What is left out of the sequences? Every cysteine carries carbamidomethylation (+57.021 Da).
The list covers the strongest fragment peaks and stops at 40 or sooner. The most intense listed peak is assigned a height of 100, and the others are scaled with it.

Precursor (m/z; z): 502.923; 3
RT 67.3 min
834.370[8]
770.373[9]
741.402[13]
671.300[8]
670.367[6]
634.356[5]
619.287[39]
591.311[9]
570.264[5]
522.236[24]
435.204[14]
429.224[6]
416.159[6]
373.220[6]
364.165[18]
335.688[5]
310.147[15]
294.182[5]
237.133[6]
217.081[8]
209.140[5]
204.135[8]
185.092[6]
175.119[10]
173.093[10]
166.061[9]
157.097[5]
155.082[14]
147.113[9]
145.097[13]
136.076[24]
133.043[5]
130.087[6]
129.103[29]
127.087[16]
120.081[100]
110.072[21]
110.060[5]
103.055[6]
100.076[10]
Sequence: KYHVAAAFPSACGK
Match probability: 99%
Lower-ranked matches: -
Elemental formula: C68H103N19O18S; Share of listed intensity explained: 70%; Source protein: Phosphoenolpyruvate carboxykinase [GTP] (pckG, Q7WJQ9); Protein positions: 266-279; Neutral mass: 1505.747 Da; Order not fixed by the main ion series: K1-H3, V4-A6
Matched peaks:
834.370[8] ?
770.373[9] ?
741.402[13] b7
671.300[8] ?
670.367[6] b6
634.356[5] ?
619.287[39] y6
591.311[9] ?
570.264[5] ?
522.236[24] y5
435.204[14] y4
429.224[6] b3
416.159[6] int. PSAC
373.220[6] ?
364.165[18] y3
335.688[5] b6^2
310.147[15] y6^2
294.182[5] ?
237.133[6] int. HV
217.081[8] ?
209.140[5] int. HV-28
204.135[8] y2
185.092[6] int. PS
175.119[10] ?
173.093[10] ?
166.061[9] ?
157.097[5] int. PS-28
155.082[14] ?
147.113[9] y1
145.097[13] ?
136.076[24] imm(Y)
133.043[5] imm(C(cam))
130.087[6] y1-17
129.103[29] y1-18
127.087[16] ?
120.081[100] imm(F)
110.072[21] imm(H)
110.060[5] ?
103.055[6] ?
100.076[10] ?

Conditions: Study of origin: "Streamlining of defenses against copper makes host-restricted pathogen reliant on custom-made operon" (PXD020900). Sample source (organism): Bordetella bronchiseptica. Recorded for this sample: material: cells; medium: Stainer-Scholte medium. The protease used was trypsin. The measurements were made on Q Exactive.